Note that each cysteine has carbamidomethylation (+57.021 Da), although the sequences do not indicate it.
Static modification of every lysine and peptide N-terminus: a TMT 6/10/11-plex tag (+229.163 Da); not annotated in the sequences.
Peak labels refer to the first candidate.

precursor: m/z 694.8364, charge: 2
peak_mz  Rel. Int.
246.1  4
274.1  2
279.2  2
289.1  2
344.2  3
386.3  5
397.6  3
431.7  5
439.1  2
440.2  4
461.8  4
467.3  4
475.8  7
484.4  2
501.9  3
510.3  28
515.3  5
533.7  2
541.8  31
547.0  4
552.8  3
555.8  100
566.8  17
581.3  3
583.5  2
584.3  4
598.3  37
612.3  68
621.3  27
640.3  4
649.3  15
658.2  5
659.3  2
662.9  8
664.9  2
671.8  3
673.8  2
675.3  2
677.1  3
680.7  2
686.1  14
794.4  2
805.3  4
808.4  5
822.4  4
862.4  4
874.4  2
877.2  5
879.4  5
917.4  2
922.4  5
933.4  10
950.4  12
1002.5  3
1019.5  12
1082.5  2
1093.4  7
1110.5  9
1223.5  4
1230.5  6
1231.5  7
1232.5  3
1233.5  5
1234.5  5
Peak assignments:
- y2, 279.2
- y3, 439.1
- y4, 510.3
- y7, 874.4
- b1, 386.3
- b2, 515.3
- b3, 675.3
- b4, 822.4
- b5, 879.4
- b6, 950.4
- b7, 1110.5
- b7(2+), 555.8
- b8, 1223.5
- b8(2+), 612.3
- b3-NH3, 658.2
- b4-NH3, 805.3
- b5-NH3, 862.4
- b6-NH3, 933.4
- b7-NH3, 1093.4
- a6, 922.4
- precursor-H2O(2+), 686.1
- b3-NH3 M+1, 659.3
Candidate: RECFGACLF
Certainty: 99%
Modifications: only the fixed ones
Elemental formula: C58[13C]4H94N15[15N]O16S2
Calculated mass: 1387.6580 Da
Explained intensity: 53%
Cleavages seen: 8 of 8
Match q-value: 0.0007
Species: Homo sapiens
Measured neutral mass: 1387.658 Da
Peptide ends: one end was not made by the enzyme
Residues whose order the peaks leave open: none

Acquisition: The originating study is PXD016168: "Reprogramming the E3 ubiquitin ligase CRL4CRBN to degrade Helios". The sample comes from Homo sapiens. The sample: run type: fraction series; strain: Jurkat; material: cells; health: T-cell acute lymphoblastic leukemia cell line; time: 4 hours; tmt channels: vehicle (DMSO) x3, ALV1 1 µM, ALV2 1 µM; fraction: 5. Digest: trypsin. MS instrument: Orbitrap Fusion Lumos | fragmentation: CID. Fragment m/z values are accurate only to about 0.5.